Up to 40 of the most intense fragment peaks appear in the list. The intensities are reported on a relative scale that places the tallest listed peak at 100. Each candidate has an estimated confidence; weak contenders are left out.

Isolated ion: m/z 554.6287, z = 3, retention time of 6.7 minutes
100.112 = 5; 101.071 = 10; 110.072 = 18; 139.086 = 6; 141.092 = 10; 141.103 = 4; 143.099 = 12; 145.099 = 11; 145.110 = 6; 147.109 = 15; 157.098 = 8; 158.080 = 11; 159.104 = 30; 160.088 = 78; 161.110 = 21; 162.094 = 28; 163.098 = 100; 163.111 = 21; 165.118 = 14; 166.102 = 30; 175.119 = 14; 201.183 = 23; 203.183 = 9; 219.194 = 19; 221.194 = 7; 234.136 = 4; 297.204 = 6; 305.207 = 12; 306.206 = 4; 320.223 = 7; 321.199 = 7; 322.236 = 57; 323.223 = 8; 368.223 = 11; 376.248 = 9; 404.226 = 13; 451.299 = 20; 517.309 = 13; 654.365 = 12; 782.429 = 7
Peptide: [iTRAQ8plex]-ATM[Oxidation]QQQHLASAR
Confidence: strong
Mods: an iTRAQ 8-plex tag on the N-terminus and oxidation on M3 | Chemical formula: C61[13C]7H116N23[15N]O22S | Calculated monoisotopic mass: 1660.8622 Da | Mass error: +1.2 ppm | Matched intensity: 14% | Bond coverage: 6 of 11 | Neutral mass: 1660.864 Da
Peak identities: 110.072 imm. H; 175.119 y1+; 517.309 y5+; 404.226 y4+; 654.365 y6+; 101.071 imm. Q; 376.248 b1+; 782.429 y7+

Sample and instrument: Sample: Acanthochromis polyacanthus. Recorded for this sample: material: whole brain; time: juvenile, 5 weeks old; extract: protein, tryptic peptides, SCX fractionated; mixed channels: control and elevated CO2 (short-term, long-term, inter-generational) for sensitive and tolerant parental phenotypes. Enzymatic digestion was performed using trypsin. MS used: Q Exactive HF.